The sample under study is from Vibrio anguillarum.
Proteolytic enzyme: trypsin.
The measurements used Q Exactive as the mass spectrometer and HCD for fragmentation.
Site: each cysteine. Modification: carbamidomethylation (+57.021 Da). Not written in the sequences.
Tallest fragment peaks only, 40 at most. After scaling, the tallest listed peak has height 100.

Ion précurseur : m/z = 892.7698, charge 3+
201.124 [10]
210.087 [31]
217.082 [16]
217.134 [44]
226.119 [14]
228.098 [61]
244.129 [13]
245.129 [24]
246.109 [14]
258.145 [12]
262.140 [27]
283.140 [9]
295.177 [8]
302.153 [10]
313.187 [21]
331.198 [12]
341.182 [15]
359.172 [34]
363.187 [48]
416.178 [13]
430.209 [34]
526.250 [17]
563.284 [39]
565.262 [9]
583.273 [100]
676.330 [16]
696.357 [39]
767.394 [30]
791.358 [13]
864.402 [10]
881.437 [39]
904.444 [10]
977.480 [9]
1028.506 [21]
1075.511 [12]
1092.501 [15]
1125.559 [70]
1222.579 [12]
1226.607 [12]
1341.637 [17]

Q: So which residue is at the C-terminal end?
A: Lysine, K.

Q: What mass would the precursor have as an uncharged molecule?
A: 2675.288 Da, where the mass equals 3 times (m/z − 1.00728).

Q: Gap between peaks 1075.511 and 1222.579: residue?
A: The spacing comes out at 147.068. That corresponds to phenylalanine (F), residue mass 147.068.

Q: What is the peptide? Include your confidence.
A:
#1 ASSIGMLGDKDFLDTPFNAIGYTDK [0.99]

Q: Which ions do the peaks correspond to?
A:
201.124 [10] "int. SI"
210.087 [31] "n/a"
217.082 [16] "int. DT"
217.134 [44] "int. PF-CO"
226.119 [14] "n/a"
228.098 [61] "b3-H2O"
244.129 [13] "y2-H2O"
245.129 [24] "int. PF"
246.109 [14] "b3"
258.145 [12] "int. SIG"
262.140 [27] "y2"
283.140 [9] "n/a"
295.177 [8] "n/a"
302.153 [10] "int. IGM"
313.187 [21] "n/a"
331.198 [12] "n/a"
341.182 [15] "b4-H2O"
359.172 [34] "int. PFN"
363.187 [48] "y3"
416.178 [13] "int. GDKD"
430.209 [34] "int. PFNA"
526.250 [17] "y4"
563.284 [39] "y10 2+"
565.262 [9] "y5-H2O"
583.273 [100] "y5"
676.330 [16] "n/a"
696.357 [39] "y6"
767.394 [30] "y7"
791.358 [13] "n/a"
864.402 [10] "n/a"
881.437 [39] "y8"
904.444 [10] "n/a"
977.480 [9] "n/a"
1028.506 [21] "y9"
1075.511 [12] "b11"
1092.501 [15] "n/a"
1125.559 [70] "y10"
1222.579 [12] "b12"
1226.607 [12] "y11"
1341.637 [17] "y12"

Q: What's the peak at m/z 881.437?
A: For m/z 881.437, the assignment is y8: the last 8 residues (NAIGYTDK), charge 1+.

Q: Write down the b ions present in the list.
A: b3, b11 and b12.

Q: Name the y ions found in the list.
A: y2, y3, y4, y5, y6, y7, y8, y9, y10, y11 and y12.